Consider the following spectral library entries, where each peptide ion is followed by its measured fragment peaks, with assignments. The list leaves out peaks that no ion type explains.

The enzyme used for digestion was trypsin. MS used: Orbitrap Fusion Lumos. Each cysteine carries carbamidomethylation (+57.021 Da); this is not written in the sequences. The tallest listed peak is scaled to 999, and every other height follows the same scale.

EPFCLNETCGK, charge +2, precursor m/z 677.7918
129.102;259 (y1-H2O)
130.086;119 (y1-NH3)
133.043;241 (immonium C(cam))
147.113;226 (y1)
199.108;149 (a2)
204.134;254 (y2)
209.092;283 (b2-H2O)
228.134;193 (int LN)
244.093;156 (int NE)
280.112;87 (int FC-CO)
308.107;177 (int FC)
364.164;619 (y3)
465.213;574 (y4)
516.193;110 (b4-H2O)
576.243;217 (y5-H2O)
594.254;347 (y5)
691.274;188 (y6-NH3)
708.297;999 (y6)
804.355;81 (y7-NH3)
821.382;795 (y7)
964.388;167 (y8-NH3)
981.411;602 (y8)
1128.480;417 (y9)
Assignment confidence: 99%

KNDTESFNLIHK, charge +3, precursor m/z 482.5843
129.102;376 (y1-H2O)
130.086;129 (y1-NH3)
147.113;241 (y1)
200.139;68 (int NL-CO)
228.134;85 (int NL)
230.077;99 (int ND)
243.145;65 (b2)
251.150;293 (int IH)
262.119;108 (int FN)
266.161;471 (y2-H2O)
284.172;999 (y2)
313.115;60 (int NDT-H2O)
331.126;53 (int NDT)
341.146;109 (b3-NH3)
349.151;57 (int SFN)
358.172;131 (b3)
364.235;148 (int LIH)
375.204;82 (int FNL)
397.255;401 (y3)
441.209;203 (b4-H2O)
459.220;248 (b4)
462.236;61 (int SFNL)
478.276;128 (int NLIH)
510.340;447 (y4)
570.252;109 (b5-H2O)
571.239;157 (b5-NH3)
588.262;423 (b5)
607.356;377 (y5-NH3)
624.383;811 (y5)
647.298;54 (a6)
657.284;451 (b6-H2O)
675.294;680 (b6)
754.420;82 (y6-NH3)
771.448;348 (y6)
804.353;56 (b7-H2O)
822.361;153 (b7)
841.457;80 (y7-NH3)
858.479;318 (y7)
919.380;103 (b8-NH3)
936.403;217 (b8)
969.519;56 (y8-H2O)
987.524;86 (y8)
1300.618;60 (y11-NH3)
Assignment confidence: 99%